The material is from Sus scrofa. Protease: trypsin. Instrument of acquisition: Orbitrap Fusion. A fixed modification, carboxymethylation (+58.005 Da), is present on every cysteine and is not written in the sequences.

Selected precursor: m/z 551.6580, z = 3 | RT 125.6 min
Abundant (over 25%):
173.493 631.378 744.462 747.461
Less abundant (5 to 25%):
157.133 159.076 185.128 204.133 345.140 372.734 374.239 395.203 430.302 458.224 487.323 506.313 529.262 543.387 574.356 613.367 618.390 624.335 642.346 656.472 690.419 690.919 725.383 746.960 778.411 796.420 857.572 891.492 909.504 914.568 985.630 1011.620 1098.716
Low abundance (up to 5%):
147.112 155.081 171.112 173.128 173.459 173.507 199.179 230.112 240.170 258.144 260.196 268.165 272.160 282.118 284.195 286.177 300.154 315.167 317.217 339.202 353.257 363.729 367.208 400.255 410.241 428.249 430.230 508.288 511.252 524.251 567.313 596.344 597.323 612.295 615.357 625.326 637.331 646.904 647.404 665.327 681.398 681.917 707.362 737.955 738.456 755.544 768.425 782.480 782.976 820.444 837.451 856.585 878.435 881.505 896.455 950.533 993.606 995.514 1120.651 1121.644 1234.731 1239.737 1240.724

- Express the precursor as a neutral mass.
  The m/z less the proton mass (1.00728), all multiplied by 3, is 1651.952 Da.

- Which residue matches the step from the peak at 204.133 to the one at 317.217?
  gap=113.084; residue=leucine or isoleucine (L/I); residue mass=113.084

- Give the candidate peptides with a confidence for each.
  AITQDLPGLLGSLGLGK
Conf.: very high

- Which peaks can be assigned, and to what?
  147.11	y1
155.08	PG internal
157.13	a2
171.11	GL internal
185.13	b2
204.13	y2
230.11	TQ internal
258.14	LGS internal
268.17	b3-H2O
284.20	GLL internal
286.18	b3
315.17	GSLG internal
317.22	y3
345.14	TQD internal
363.73	y8-H2O^2
372.73	y8^2
374.24	y4
458.22	ITQD internal
487.32	y5
506.31	y11^2
511.25	b5-H2O
529.26	b5
574.36	y6
613.37	y7-H2O
624.34	b6-H2O
625.33	b6-NH3
631.38	y7
642.35	b6
744.46	y8
768.43	a8
778.41	b8-H2O
796.42	b8
881.51	a9
891.49	b9-H2O
909.50	b9
914.57	y10
993.61	y11-H2O
1011.62	y11
1239.74	y13
Likely interfering peptide: SALSGHLETVILGLLK, charge 3, m/z 551.00; its peaks: b2 159.08, y2 260.20, b3 272.16, y4 430.30, y5 543.39, y6 656.47, y8 856.59, y9 985.63, b10 995.51, y10 1098.72